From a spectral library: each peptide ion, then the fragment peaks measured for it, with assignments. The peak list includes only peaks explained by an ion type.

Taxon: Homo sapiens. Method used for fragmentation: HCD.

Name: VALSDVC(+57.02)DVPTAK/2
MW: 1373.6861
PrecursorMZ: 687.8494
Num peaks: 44
129.1020 12 y1-H2O
130.0859 5 y1-NH3
133.0424 3 C(cam) immonium
143.1173 38 a2
147.1127 8 y1
157.1331 9 int AL-CO
171.1123 78 b2
181.0960 2 int PT-H2O
185.1275 8 int AL
187.1068 6 int DV-CO
197.1283 1 int VP
199.1072 2 int PT
200.1391 1 y2-H2O
201.1223 11 y2-NH3
215.1023 5 int DV
218.1490 15 y2
252.1339 5 int PTA-H2O
260.1050 2 int VC(+57.02)
270.1432 5 int PTA
272.1591 3 int ALS
276.0647 6 int C(+57.02)D
284.1956 12 b3
298.1384 7 int LSD-H2O
302.1348 6 int SDV
316.1482 11 int LSD
319.1964 7 y3
371.2280 2 b4
375.1317 13 int DVC(+57.02)
387.1819 2 y7-NH3++
395.6945 1 y7++
398.2380 17 y4-H2O
416.2492 100 y4
468.2452 6 b5-H2O
486.2526 7 b5
490.1559 5 int DVC(+57.02)D
497.3045 1 y5-H2O
515.3176 21 y5
630.3466 12 y6
790.3738 40 y7
889.4462 17 y8
1004.4688 16 y9
1091.5015 37 y10
1204.5815 8 y11
1275.6127 4 y12
Estimated confidence: 99%

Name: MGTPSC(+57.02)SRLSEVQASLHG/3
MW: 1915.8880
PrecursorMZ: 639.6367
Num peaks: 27
157.0964 2 int PS-CO
159.0759 3 int GT
161.0742 4 a2
185.0928 2 int PS
189.0692 26 b2
213.0982 56 y2
251.1512 2 int LH
290.1165 29 b3
326.1809 5 y3
413.2151 13 y4
484.2499 21 y5
543.2661 26 y15+++
594.3019 5 y6-H2O
595.2886 15 y6-NH3
598.8218 4 y11++
612.3118 9 y6
642.3385 4 y12++
701.3429 4 int PSC(+57.02)SRL
711.3824 4 y7
722.3493 10 y13++
765.8665 33 y14++
805.3799 5 y15-H2O++
814.3952 100 y15++
884.4226 6 y17-H2O++
884.9298 10 y17-H2O++ isotope
893.4279 24 y17++
893.9271 29 y17++ isotope
Estimated confidence: 99%